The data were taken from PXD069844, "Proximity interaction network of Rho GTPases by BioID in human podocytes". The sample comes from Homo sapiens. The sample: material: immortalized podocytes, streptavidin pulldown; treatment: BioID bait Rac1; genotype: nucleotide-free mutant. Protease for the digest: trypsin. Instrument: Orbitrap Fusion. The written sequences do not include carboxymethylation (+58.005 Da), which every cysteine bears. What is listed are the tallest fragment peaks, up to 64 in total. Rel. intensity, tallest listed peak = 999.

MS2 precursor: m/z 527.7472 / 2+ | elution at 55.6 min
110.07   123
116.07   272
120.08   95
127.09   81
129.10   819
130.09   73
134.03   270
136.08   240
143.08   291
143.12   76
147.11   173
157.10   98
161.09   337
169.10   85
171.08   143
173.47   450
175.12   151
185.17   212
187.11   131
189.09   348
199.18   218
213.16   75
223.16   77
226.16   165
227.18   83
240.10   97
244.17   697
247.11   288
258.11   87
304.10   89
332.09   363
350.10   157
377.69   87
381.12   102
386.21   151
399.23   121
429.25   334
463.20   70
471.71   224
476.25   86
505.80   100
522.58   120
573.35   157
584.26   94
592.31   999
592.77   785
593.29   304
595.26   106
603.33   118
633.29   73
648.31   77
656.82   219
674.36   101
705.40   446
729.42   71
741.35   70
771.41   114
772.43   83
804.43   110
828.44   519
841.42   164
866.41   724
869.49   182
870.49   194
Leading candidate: STCIYGGAPK
Confidence in the match: very high
Modified residues: only the fixed ones
Precursor error: -0.2 ppm
Explained intensity: 43%
Backbone bonds with an ion: 6 of 9
What each peak is: 147.11 [y1]; 244.17 [y2]; 429.25 [y5]; 592.31 [y6]; 705.40 [y7]; 866.41 [y8]; 189.09 [b2]; 350.10 [b3]; 129.10 [y1-H2O]; 130.09 [y1-NH3]; 226.16 [y2-H2O]; 171.08 [b2-H2O]; 332.09 [b3-H2O]; 161.09 [a2]; 136.08 [Imm-Y]